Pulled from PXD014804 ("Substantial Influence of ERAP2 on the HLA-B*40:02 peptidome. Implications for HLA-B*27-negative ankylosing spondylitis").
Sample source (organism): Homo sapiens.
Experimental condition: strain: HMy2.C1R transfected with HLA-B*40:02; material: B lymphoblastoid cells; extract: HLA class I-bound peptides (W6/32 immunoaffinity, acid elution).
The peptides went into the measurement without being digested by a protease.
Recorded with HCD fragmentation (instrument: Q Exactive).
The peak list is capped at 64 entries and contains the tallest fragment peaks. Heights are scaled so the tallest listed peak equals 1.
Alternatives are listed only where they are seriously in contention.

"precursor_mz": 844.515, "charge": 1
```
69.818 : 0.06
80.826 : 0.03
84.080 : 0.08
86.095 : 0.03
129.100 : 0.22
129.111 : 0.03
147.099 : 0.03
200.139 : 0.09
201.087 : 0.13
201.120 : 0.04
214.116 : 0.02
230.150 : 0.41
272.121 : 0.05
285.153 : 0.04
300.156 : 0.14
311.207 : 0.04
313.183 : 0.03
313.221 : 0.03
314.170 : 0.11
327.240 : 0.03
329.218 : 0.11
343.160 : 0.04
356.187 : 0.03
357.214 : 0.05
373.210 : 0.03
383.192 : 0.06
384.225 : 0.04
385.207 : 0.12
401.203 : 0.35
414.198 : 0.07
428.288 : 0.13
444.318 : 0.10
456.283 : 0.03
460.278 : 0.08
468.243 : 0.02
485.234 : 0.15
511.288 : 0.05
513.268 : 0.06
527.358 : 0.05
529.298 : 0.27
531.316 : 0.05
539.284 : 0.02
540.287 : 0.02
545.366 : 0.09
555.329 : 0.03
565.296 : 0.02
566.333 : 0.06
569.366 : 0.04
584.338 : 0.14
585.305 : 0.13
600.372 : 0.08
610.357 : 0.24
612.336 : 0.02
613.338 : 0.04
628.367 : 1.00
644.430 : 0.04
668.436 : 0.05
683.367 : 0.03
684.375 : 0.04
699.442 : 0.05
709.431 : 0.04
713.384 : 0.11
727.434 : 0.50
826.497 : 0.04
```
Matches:
1. AEVTKVVV [99%]
PTMs: none
Formula: C38H69N9O12
Monoisotopic mass: 843.5066 Da
Bonds covered: 6 of 7
Source protein: Ribonucleoside-diphosphate reductase large subunit (RRM1, P23921)
Position in protein: 467-474
Species: Homo sapiens
Precursor neutral mass: 843.508 Da
Assigned peaks: [(84.08, "imm K-NH3"), (201.09, "b2"), (230.15, "internal-TK"), (300.16, "b3"), (311.21, "internal-VTK-H2O"), (327.24, "internal-KVV"), (329.22, "internal-VTK"), (373.21, "a4"), (383.19, "b4-H2O"), (401.20, "b4"), (428.29, "internal-VTKV"), (444.32, "y4"), (511.29, "b5-H2O"), (527.36, "y5-H2O"), (529.30, "b5"), (545.37, "y5"), (600.37, "a6"), (610.36, "b6-H2O"), (628.37, "b6"), (644.43, "y6"), (699.44, "a7"), (709.43, "b7-H2O"), (727.43, "b7"), (826.50, "prec-H2O")]
Probable co-eluting peptide: AEIAKAEL [z=1] - b3 314.17, b4 385.21, y4 460.28, y5 531.32, b6 584.34, b7 713.38